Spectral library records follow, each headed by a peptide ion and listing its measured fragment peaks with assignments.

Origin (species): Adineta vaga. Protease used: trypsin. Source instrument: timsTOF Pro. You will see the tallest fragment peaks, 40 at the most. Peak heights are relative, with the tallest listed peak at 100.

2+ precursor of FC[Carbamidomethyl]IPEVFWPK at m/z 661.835
217.099	3	?
228.135	2	?
244.167	8	y2
274.121	3	int C[Carbamidomethyl]I
280.110	7	a2
291.080	8	?
308.107	40	b2
326.173	7	int PEV
330.184	16	y5-NH3²⁺
383.189	2	?
421.189	9	b3
430.245	7	y3
445.248	5	?
446.243	4	?
451.704	3	?
451.746	8	y7²⁺
452.246	10	?
466.230	3	?
473.242	13	int PEVF
560.253	3	?
577.311	7	y4
580.230	4	?
631.322	13	?
639.338	2	?
653.324	3	precursor-NH3²⁺
655.343	2	?
659.321	30	int PEVFW
659.833	4	?
676.386	7	y5
716.372	5	?
756.361	2	?
772.404	5	?
774.383	2	?
805.428	6	y6
829.445	4	?
853.393	5	?
893.432	3	b7
902.479	100	y7
1015.563	15	y8
1016.591	3	?
Confidence: 99%

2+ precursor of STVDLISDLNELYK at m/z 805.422
270.143	8	b3-H2O
316.150	5	int TVD
328.185	12	int VDL
357.177	6	int LNE
385.172	9	b4-H2O
399.186	7	?
403.183	41	b4
423.261	5	y3
429.233	4	int TVDL
441.269	5	int VDLI
470.262	6	int LNEL
471.246	7	?
480.246	13	?
488.272	20	a5
498.257	25	b5-H2O
512.271	5	?
516.266	45	b5
552.304	4	y4
559.236	5	?
569.328	5	?
593.332	6	?
594.337	6	?
601.358	5	a6
611.344	9	b6-H2O
629.352	16	b6
632.321	4	?
666.346	16	y5
672.321	5	?
716.384	11	b7
779.432	15	y6
796.923	6	?
807.409	9	?
835.385	4	?
841.535	5	?
894.457	25	y7
981.490	100	y8
1041.640	5	?
1094.573	48	y9
1207.657	13	y10
1322.687	15	y11
Confidence: 99%

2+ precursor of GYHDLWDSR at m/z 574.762
245.125	8	y2-NH3
253.095	11	int HD
262.153	38	y2
285.134	3	?
332.173	3	?
340.142	15	b3-H2O
358.152	21	b3
367.180	3	?
377.178	3	y3
378.181	4	?
416.159	7	int YHD
438.143	5	?
457.220	3	?
464.719	51	y7²⁺
465.669	3	?
473.180	25	b4
529.233	5	?
546.243	5	y8²⁺
546.748	8	?
551.225	4	?
557.243	12	?
557.744	16	?
558.268	7	a5
563.259	28	y4
565.752	3	precursor-H2O²⁺
586.261	17	b5
641.308	3	?
667.282	19	?
676.344	48	y5
685.363	3	?
772.337	4	b6
773.351	6	y6-H2O
775.348	4	?
791.369	100	y6
802.370	4	?
871.448	3	?
887.362	16	b7
889.451	6	?
928.427	25	y7
947.500	4	?
Confidence: 99%

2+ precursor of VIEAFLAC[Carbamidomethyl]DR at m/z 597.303
214.165	3	?
233.167	3	?
278.185	2	?
314.172	4	int IEA
314.207	2	a3
332.198	3	int AFL
342.205	16	b3
348.155	3	int EAF
385.246	3	a4
413.240	13	b4
433.150	6	y3-NH3
433.243	3	?
450.180	14	y3
461.240	5	int IEAF
488.752	3	?
510.216	3	?
521.214	49	y4
532.318	4	?
541.244	3	?
568.281	3	?
583.304	3	?
592.271	4	?
634.298	71	y5
637.299	6	?
713.385	3	?
764.341	3	y6-NH3
769.467	4	?
781.365	61	y6
785.367	2	?
788.415	3	?
796.365	4	?
852.402	71	y7
852.438	3	?
867.461	5	?
963.430	14	y8-H2O
981.394	7	?
981.445	100	y8
983.349	3	?
1093.495	3	?
1094.521	6	y9
Confidence: 99%